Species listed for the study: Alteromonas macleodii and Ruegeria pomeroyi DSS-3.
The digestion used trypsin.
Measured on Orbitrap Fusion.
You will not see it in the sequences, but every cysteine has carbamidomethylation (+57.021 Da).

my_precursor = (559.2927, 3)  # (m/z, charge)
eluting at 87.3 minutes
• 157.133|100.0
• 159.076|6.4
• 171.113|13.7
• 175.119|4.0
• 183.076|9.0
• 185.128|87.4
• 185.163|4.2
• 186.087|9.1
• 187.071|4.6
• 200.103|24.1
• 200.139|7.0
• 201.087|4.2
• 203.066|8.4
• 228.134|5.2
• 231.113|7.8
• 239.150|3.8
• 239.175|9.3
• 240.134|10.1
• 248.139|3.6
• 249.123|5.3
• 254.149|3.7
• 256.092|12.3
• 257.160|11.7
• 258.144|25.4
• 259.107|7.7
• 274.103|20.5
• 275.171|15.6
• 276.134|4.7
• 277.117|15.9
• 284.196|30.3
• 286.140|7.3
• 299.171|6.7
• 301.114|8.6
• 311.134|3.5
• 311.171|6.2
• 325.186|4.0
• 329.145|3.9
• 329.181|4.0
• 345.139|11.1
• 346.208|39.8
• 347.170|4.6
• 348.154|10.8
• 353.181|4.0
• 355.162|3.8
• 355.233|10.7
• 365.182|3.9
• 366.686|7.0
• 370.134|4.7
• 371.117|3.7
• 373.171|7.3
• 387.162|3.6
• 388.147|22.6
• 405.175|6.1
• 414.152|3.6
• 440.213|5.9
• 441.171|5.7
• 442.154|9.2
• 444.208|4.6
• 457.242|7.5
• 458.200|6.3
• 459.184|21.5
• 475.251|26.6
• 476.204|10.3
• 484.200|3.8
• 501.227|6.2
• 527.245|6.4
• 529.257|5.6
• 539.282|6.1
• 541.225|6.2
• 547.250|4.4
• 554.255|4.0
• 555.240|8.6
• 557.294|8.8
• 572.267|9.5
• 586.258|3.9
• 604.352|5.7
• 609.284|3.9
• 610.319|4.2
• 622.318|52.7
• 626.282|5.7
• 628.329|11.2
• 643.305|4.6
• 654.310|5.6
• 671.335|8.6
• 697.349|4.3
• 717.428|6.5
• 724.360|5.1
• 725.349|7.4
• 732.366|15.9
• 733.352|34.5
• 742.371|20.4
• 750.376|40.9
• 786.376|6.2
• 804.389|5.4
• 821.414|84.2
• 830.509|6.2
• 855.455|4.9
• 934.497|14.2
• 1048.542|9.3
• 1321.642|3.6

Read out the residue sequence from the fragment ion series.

The precursor has m/z 559.2927 and charge 3+, which gives a neutral mass of 1674.856 Da.

y ladder from the C-terminus, baseline water + proton = 19.018:
y2 275.171: +256.153 = tentatively K + Q, order unknown
y3 346.208: +71.037 = A
y4 475.251: +129.043 = E
y5 622.318: +147.067 = F
y6 750.376: +128.058 = Q
y7 821.414: +71.038 = A
y8 934.497: +113.083 = L/I
y9 1048.542: +114.045 = N
y(n) 1321.642: +273.100 = tentatively C(+57.02) + L/I, or S + W, order unknown
The gap from the last y ion to the whole peptide (MH+) is 354.22, which corresponds to a gap, not read here

Start at 1.007 (a proton) and follow the b series from the N-terminus:
b2 185.128: +184.121 = tentatively A + L/I, order unknown
b3 284.196: +99.068 = V
b4 355.233: +71.037 = A
b6 557.294: +202.061 = tentatively A + M, or D + S, order unknown
b7 628.329: +71.035 = A
b8 742.371: +114.042 = N
b9 855.455: +113.084 = L/I

Result: <gap 184.121>VA<gap 202.061>ANLAQFEA<gap 256.153>, incomplete where a mass is shown. Read L as L or I.

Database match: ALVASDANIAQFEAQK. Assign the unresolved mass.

184.121 Da is AL, whose residues add up to 184.121.
202.061 Da is SD, whose residues add up to 202.059.
256.153 Da is QK, whose residues add up to 256.154.
Peptide mass: 1674.858 Da (calculated).

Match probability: 99%
Labelled peaks:
| m/z | ion |
|---|---|
| 157.133 | a2 |
| 159.076 | int(AS) |
| 171.113 | int(VA) |
| 183.076 | int(EA-H2O) |
| 185.128 | b2 |
| 186.087 | int(AN) |
| 187.071 | int(DA) |
| 200.103 | int(AQ) |
| 200.139 | int(NI-CO) |
| 201.087 | int(EA) |
| 203.066 | int(SD) |
| 228.134 | int(NI) |
| 248.139 | int(QF-CO) |
| 249.123 | int(FE-CO) |
| 256.092 | int(ASD-H2O) |
| 257.160 | y2-H2O |
| 258.144 | y2-NH3 |
| 259.107 | int(FE-H2O) |
| 274.103 | int(ASD) |
| 275.171 | y2 |
| 276.134 | int(QF) |
| 277.117 | int(FE) |
| 284.196 | b3 |
| 299.171 | int(ANI) |
| 301.114 | int(DAN) |
| 311.134 | int(EAQ-H2O) |
| 329.145 | int(EAQ) |
| 329.181 | y3-NH3 |
| 345.139 | int(ASDA) |
| 346.208 | y3 |
| 347.170 | int(AQF) |
| 348.154 | int(FEA) |
| 355.233 | b4 |
| 366.686 | y6-H2O^2 |
| 373.171 | int(VASD) |
| 388.147 | int(SDAN) |
| 405.175 | int(QFE) |
| 457.242 | y4-H2O |
| 475.251 | y4 |
| 539.282 | b6-H2O |
| 557.294 | b6 |
| 610.319 | b7-H2O |
| 622.318 | y5 |
| 628.329 | b7 |
| 724.360 | b8-H2O |
| 725.349 | b8-NH3 |
| 732.366 | y6-H2O |
| 733.352 | y6-NH3 |
| 742.371 | b8 |
| 750.376 | y6 |
| 804.389 | y7-NH3 |
| 821.414 | y7 |
| 855.455 | b9 |
| 934.497 | y8 |
| 1048.542 | y9 |
| 1321.642 | y12 |